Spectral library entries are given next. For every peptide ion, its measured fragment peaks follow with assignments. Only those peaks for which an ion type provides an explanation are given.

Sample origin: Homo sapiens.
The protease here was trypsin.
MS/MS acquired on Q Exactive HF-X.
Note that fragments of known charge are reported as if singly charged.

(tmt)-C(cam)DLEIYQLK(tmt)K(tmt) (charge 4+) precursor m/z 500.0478
101.071 [0.030] <immonium Q>
102.055 [0.124] <immonium E>
136.076 [0.743] <immonium Y>
230.170 [0.557] <tag ion>
292.129 [0.072] <YQ internal>
362.206 [0.022] <a(1)>
376.275 [0.293] <y(1)>
390.201 [0.101] <b(1)>
471.349 [0.028] <LK(tmt) internal>
505.228 [0.872] <b(2)>
590.316 [0.058] <a(3)>
618.312 [0.418] <b(3)>
719.360 [0.189] <a(4)>
733.533 [0.298] <y(2)>
747.355 [0.996] <b(4)>
832.445 [0.028] <a(5)>
846.617 [0.604] <y(3)>
860.439 [0.200] <b(5)>
956.665 [0.035] <y(4)-18>
957.650 [0.242] <y(4)-17>
974.677 [0.716] <y(4)>
1137.740 [1.000] <y(5)>
1250.824 [0.244] <y(6)>
1361.855 [0.028] <y(7)-18>
1379.868 [0.049] <y(7)>
Conf.: secure, 99%

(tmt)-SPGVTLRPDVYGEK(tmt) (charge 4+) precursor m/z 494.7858
102.055 [0.021] <immonium E>
136.076 [0.360] <immonium Y>
159.076 [0.018] <GE-28 internal>
187.071 [0.012] <GE internal>
230.170 [0.113] <tag ion>
244.158 [0.018] <y(2)-18^2>
289.207 [0.015] <a(1)>
317.202 [0.061] <b(1)>
376.276 [0.196] <y(1)>
470.793 [0.027] <b(7)^2>
471.276 [0.058] <b(3)>
487.308 [0.018] <y(2)-18>
505.318 [0.056] <y(2)>
544.329 [0.018] <y(3)-18>
562.340 [0.231] <y(3)>
570.346 [0.029] <b(4)>
725.405 [0.021] <y(4)>
1134.648 [0.029] <b(9)-18>
1152.658 [1.000] <b(9)>
1223.732 [0.023] <a(10)>
1251.726 [0.107] <b(10)>
1386.794 [0.032] <a(11)>
1406.785 [0.021] <y(10)>
1414.788 [0.019] <b(11)>
1471.810 [0.022] <b(12)>
Conf.: secure, 99%

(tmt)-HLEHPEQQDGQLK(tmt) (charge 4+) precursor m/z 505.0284
101.071 [0.159] <immonium Q>
110.071 [0.176] <immonium H>
173.056 [0.033] <DG internal>
186.087 [0.037] <GQ internal>
199.108 [0.078] <PE-28 internal>
227.102 [0.155] <PE internal>
230.170 [0.163] <tag ion>
235.119 [0.036] <HP internal>
240.098 [0.085] <EQ-18 internal>
244.093 [0.024] <QD internal>
245.184 [0.023] <y(2)^2>
258.108 [0.020] <EQ internal>
305.181 [0.018] <b(3)^2>
337.150 [0.020] <PEQ-18 internal>
339.233 [0.025] <a(1)>
355.161 [0.185] <PEQ internal>
367.229 [0.133] <b(1)>
376.276 [1.000] <y(1)>
480.314 [0.108] <b(2)>
483.220 [0.029] <PEQQ internal>
489.361 [0.550] <y(2)>
581.362 [0.035] <a(3)>
598.247 [0.042] <PEQQD internal>
599.408 [0.047] <y(3)-18>
600.393 [0.082] <y(3)-17>
609.357 [0.444] <b(3)>
617.420 [0.038] <y(3)>
655.266 [0.018] <PEQQDG internal>
657.415 [0.071] <y(4)-17>
674.441 [0.026] <y(4)>
718.421 [0.379] <a(4)>
746.416 [0.931] <b(4)>
843.468 [0.051] <b(5)>
944.516 [0.183] <a(6)>
972.511 [0.511] <b(6)>
1072.574 [0.098] <a(7)>
1082.551 [0.030] <b(7)-18>
1083.540 [0.027] <b(7)-17>
1100.569 [0.418] <b(7)>
1200.629 [0.020] <a(8)>
1211.607 [0.041] <b(8)-17>
1228.627 [0.094] <b(8)>
1326.629 [0.039] <b(9)-17>
1343.651 [0.085] <b(9)>
1383.649 [0.019] <b(10)-17>
1400.679 [0.073] <b(10)>
Conf.: secure, 99%

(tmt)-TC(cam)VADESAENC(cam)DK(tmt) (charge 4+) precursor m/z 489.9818
102.055 [0.237] <immonium E>
133.043 [0.159] <immonium C(cam)>
230.170 [0.737] <tag ion>
303.223 [0.046] <a(1)>
314.099 [0.236] <DES-18 internal>
331.218 [0.223] <b(1)>
332.109 [0.080] <DES internal>
376.276 [1.000] <y(1)>
463.254 [0.202] <a(2)>
473.237 [0.036] <b(2)-18>
473.292 [0.060] <y(2)-18>
562.322 [0.457] <a(3)>
590.317 [0.546] <b(3)>
651.333 [0.306] <y(3)>
661.357 [0.160] <b(4)>
748.350 [0.073] <y(4)-17>
765.377 [0.143] <y(4)>
776.382 [0.202] <b(5)>
876.410 [0.026] <y(5)-18>
877.392 [0.068] <y(5)-17>
894.420 [0.074] <y(5)>
905.429 [0.036] <b(6)>
965.455 [0.029] <y(6)>
974.446 [0.053] <b(7)-18>
Conf.: secure, 99%

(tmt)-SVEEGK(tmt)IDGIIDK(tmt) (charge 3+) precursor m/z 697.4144
230.170 [0.305] <tag ion>
289.207 [0.021] <a(1)>
317.202 [0.062] <b(1)>
376.276 [0.240] <y(1)>
388.276 [0.019] <a(2)>
416.271 [0.027] <b(2)>
491.303 [0.056] <y(2)>
544.822 [0.049] <b(6)^2>
545.314 [0.052] <b(3)>
604.387 [0.056] <y(3)>
646.359 [0.013] <a(4)>
674.356 [0.039] <b(4)>
731.378 [0.015] <b(5)>
774.493 [0.173] <y(5)>
889.520 [0.042] <y(6)>
1002.605 [0.024] <y(7)>
1173.724 [0.029] <a(7)>
1201.720 [0.023] <b(7)>
1316.747 [0.330] <b(8)>
1373.769 [0.052] <b(9)>
1416.885 [0.047] <y(9)>
1458.859 [0.053] <a(10)>
1486.852 [0.058] <b(10)>
1545.927 [0.023] <y(10)>
1599.937 [0.025] <b(11)>
1674.972 [0.030] <y(11)>
1714.965 [0.119] <b(12)>
1774.042 [0.029] <y(12)>
2090.233 [1.000] <prec>
Conf.: secure, 99%